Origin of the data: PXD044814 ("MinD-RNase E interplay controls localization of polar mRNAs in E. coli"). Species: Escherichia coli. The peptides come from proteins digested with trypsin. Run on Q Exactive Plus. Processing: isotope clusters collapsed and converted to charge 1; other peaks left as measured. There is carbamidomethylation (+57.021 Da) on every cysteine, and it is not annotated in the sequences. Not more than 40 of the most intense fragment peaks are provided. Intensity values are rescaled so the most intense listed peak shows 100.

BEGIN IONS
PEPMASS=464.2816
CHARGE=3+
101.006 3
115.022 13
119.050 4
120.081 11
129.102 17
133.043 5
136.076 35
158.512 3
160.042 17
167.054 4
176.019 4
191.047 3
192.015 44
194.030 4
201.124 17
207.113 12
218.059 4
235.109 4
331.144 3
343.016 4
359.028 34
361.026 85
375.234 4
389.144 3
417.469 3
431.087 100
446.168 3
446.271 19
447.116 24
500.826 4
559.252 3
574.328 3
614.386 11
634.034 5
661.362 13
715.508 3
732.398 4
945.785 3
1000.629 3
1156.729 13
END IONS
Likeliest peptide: YAGVGDIIKITIK - 0.90
Chemical formula: C65H111N15O18
Explained intensity: 19%
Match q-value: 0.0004
From protein: Large ribosomal subunit protein uL14 (rplN, P0ADY5)
Location: 32-44
Residues whose order the peaks leave open: G3-V4, G5-I7, I8-K13
Annotation: 136.076 (Imm-Y), 129.102 (y1-H2O), 1156.729 (y11), 207.113 (a2), 614.386 (y12²⁺), 235.109 (b2), 500.826 (y9²⁺), 1000.629 (y9), 715.508 (y6)